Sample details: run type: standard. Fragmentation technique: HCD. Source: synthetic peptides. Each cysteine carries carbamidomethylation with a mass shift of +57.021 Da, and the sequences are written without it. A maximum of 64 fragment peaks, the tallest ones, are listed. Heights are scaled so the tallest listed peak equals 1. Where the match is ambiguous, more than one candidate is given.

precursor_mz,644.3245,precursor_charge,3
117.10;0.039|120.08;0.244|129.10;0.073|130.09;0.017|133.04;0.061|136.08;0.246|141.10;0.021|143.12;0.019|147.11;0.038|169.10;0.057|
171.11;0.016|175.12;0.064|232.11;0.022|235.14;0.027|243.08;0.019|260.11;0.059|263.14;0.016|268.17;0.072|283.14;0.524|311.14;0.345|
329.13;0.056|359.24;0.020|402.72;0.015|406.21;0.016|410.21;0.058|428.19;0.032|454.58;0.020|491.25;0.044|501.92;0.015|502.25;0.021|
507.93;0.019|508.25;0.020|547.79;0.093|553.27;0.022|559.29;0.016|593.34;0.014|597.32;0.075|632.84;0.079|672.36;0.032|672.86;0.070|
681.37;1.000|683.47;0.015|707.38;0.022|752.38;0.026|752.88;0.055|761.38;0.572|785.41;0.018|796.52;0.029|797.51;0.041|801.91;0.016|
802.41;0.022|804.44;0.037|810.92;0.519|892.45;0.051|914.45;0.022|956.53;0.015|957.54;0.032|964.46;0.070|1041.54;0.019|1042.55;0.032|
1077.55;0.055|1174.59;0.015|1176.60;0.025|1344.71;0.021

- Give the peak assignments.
  120.08: immonium F, 133.04: immonium C(cam), 136.08: immonium Y, 141.10: int PA-CO, 143.12: int AV-CO, 169.10: int PA, 171.11: int AV, 175.12: y1, 232.11: int VC-CO, 235.14: int YV-CO, 260.11: int VC, 263.14: int YV, 268.17: int PAV, 283.14: a2, 311.14: b2, 329.13: int CPA, 406.21: y4, 410.21: b3, 428.19: int VCPA, 491.25: y9²⁺, 507.93: y14³⁺, 547.79: y10²⁺, 553.27: y5, 597.32: y11²⁺, 632.84: y12²⁺, 672.36: y13-H2O²⁺, 672.86: y13-NH3²⁺, 681.37: y13²⁺, 752.38: y14-H2O²⁺, 752.88: y14-NH3²⁺, 761.38: y14²⁺, 801.91: y15-H2O²⁺, 802.41: y15-H2O²⁺ M+1, 810.92: y15²⁺, 892.45: y16²⁺, 964.46: y9-NH3, 1077.55: y10-NH3, 1176.60: y11-NH3, 1344.71: y13-NH3

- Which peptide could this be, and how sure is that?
    FYVCPAVLGSQRFSSGR	very strong